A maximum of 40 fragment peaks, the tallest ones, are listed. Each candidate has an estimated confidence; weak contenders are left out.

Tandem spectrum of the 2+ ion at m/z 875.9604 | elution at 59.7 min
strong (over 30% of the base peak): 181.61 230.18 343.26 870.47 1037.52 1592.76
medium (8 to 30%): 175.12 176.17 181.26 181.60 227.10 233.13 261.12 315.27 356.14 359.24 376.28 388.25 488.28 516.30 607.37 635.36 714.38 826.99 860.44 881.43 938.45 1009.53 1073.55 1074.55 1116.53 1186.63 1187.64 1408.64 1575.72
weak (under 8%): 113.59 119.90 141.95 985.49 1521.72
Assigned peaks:
175.12	y1
227.10	internal-PE
356.14	internal-PEE
359.24	y3
488.28	y4
607.37	a3
635.36	b3
714.38	y6
870.47	y8
881.43	b5
938.45	b6
985.49	y9
1009.53	a7
1037.52	b7
1116.53	y10
1408.64	y12
Peptide candidates:
- [+229.1629]-LYEMDGVPEELAR - 99%
Modified residues: a TMT 6/10/11-plex tag on the N-terminus; Mass error: +14.4 ppm; Backbone bonds with an ion: 9 of 12; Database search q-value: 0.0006; From protein: Large ribosomal subunit protein uL16 (rplP, P0ADY9); Measured neutral mass: 1749.906 Da; Peptide ends: one end was not made by the enzyme

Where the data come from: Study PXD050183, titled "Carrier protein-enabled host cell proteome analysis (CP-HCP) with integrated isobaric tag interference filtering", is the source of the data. Material from Escherichia coli was analysed. Cleaved with trypsin. Recorded with HCD fragmentation (instrument: Orbitrap Fusion).